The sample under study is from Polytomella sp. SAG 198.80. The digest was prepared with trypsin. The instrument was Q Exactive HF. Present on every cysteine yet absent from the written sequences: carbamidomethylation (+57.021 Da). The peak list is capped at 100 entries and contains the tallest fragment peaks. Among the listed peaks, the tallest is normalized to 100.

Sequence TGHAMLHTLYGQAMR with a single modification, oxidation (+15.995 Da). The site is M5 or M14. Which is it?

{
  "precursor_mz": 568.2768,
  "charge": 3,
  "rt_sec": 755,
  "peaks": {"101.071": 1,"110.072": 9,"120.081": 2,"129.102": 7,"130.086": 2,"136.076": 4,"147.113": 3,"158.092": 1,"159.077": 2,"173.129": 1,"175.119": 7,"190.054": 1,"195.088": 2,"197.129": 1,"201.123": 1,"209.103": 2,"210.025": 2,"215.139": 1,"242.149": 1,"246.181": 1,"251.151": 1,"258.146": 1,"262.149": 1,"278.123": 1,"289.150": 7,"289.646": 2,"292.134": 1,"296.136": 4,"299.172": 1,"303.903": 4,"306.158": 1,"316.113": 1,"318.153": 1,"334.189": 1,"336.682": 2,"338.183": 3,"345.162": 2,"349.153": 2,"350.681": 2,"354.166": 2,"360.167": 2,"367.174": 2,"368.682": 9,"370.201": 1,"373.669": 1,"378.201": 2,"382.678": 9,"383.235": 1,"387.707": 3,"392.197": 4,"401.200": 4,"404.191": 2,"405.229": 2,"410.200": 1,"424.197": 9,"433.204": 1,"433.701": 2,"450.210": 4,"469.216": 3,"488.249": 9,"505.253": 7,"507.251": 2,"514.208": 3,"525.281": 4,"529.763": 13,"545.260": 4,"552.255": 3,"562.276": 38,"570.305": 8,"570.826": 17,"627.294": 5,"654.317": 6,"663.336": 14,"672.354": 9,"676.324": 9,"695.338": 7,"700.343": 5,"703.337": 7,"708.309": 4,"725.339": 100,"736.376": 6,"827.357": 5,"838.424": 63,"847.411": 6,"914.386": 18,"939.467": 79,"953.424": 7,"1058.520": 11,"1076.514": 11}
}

Supporting ion data: y6 at 725.339, y7 at 838.424 and y8 at 939.467. Fit: M5, not M14. The site is M5, and the peptide is written TGHAM[Oxidation]LHTLYGQAMR.

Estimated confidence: very strong
Ions assigned: 101.071 is imm(Q), 110.072 is imm(H), 136.076 is imm(Y), 158.092 is y1-NH3, 159.077 is b2, 175.119 is y1, 195.088 is int. GH, 197.129 is int. TL-H2O, 209.103 is int. HA, 215.139 is int. TL, 251.151 is int. LH, 278.123 is b3-H2O, 296.136 is b3, 306.158 is y2, 349.153 is int. YGQ, 360.167 is y3-NH3, 367.174 is b4, 373.669 is b7-H2O++, 378.201 is int. TLY, 382.678 is b7++, 424.197 is b8-H2O++, 433.204 is b8++, 450.210 is b5-CH4SO, 505.253 is y4, 514.208 is b5, 529.763 is y9-H2O++, 562.276 is y5, 627.294 is b6, 695.338 is y12-H2O++, 708.309 is y6-NH3, 725.339 is y6, 838.424 is y7, 939.467 is y8, 1058.520 is y9-H2O